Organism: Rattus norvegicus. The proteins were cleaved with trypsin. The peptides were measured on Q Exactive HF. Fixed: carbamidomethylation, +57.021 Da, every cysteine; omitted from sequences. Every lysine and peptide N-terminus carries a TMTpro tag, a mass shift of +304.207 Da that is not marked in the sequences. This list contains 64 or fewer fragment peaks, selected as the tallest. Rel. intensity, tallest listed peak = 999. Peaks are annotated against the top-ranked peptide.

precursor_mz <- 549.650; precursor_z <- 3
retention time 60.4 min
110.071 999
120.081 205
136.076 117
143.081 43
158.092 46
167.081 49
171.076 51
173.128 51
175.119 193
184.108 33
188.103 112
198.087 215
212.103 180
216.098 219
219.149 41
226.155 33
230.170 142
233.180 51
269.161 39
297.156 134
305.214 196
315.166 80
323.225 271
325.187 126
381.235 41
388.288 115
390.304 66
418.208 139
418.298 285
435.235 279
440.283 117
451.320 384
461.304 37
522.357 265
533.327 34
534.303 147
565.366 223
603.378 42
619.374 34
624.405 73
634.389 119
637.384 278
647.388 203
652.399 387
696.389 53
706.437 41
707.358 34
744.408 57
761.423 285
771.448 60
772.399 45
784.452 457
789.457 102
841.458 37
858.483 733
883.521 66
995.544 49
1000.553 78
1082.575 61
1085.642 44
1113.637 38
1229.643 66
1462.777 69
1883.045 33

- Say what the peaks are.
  [(175.119, "y(1)"), (435.235, "y(3)"), (534.303, "y(4)"), (647.388, "y(5)"), (761.423, "y(6)"), (858.483, "y(7)"), (995.544, "y(8)"), (1082.575, "y(9)"), (1229.643, "y(10)"), (418.298, "b(1)"), (565.366, "b(2)"), (652.399, "b(3)"), (789.457, "b(4)"), (1000.553, "b(6)"), (1113.637, "b(7)"), (158.092, "y(1)-NH3"), (418.208, "y(3)-NH3"), (744.408, "y(6)-NH3"), (841.458, "y(7)-NH3"), (634.389, "b(3)-H2O"), (771.448, "b(4)-H2O"), (390.304, "a(1)"), (624.405, "a(3)"), (1085.642, "a(7)"), (184.108, "int. PN-CO"), (212.103, "int. PN"), (325.187, "int. PNI"), (110.071, "H immonium"), (120.081, "F immonium"), (136.076, "Y immonium"), (305.214, "tag ion")]

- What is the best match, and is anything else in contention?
  LFSHPNIVPYR (99%)

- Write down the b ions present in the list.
  b1, b2, b3, b4, b6 and b7.

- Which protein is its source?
  STE20-related kinase adapter protein alpha (Strada, Q7TNZ6), residues 86 to 96.

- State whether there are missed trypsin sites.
  None.